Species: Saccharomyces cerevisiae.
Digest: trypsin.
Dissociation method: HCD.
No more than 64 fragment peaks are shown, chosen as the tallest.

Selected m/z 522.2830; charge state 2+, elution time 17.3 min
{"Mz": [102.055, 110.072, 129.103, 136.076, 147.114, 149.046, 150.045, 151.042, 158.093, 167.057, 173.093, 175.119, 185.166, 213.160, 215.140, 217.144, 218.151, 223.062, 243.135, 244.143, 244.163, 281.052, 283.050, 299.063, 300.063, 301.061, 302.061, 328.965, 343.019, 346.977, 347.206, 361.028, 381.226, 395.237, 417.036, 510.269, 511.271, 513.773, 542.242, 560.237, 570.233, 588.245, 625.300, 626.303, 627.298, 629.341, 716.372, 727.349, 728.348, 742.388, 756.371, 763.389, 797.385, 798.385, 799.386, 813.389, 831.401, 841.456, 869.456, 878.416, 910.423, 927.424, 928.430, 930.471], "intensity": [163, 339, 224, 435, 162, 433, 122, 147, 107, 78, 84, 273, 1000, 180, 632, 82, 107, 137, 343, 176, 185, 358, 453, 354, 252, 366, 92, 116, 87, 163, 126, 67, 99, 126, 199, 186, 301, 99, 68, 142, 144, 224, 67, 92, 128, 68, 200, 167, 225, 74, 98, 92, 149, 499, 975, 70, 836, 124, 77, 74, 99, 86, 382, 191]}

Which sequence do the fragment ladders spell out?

Precursor m/z 522.2830 at 2+ works out to 1042.551 Da neutral mass.

Stepping through the y ions from the C-terminus, beginning from water plus a proton (19.018):
y1 147.114: +128.096 = K
y2 244.163: +97.049 = P
y3 381.226: +137.063 = H
y5 629.341: +248.115 = a gap, perhaps F + T
y6 716.372: +87.031 = S
y7 831.401: +115.029 = D
y8 930.471: +99.070 = V
Difference between MH+ and the last y ion: 113.09 = L/I

These steps get as far as LVDS{248.115}HPK, leaving the gaps open. Each L may be isoleucine.

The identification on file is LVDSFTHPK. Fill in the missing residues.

- FT: calculated 248.116, observed 248.115
Its calculated mass is 1042.545 Da, and the precursor gives 1042.551.

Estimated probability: 99%
Peak annotations: {"y1": 147.11, "y2": 244.16, "y3": 381.23, "y5": 629.34, "y6": 716.37, "y7": 831.40, "y8": 930.47, "b2": 213.16, "y1-H2O": 129.10, "y7-H2O": 813.39, "a2": 185.17, "prec-NH3(2+)": 513.77, "immonium H": 110.07}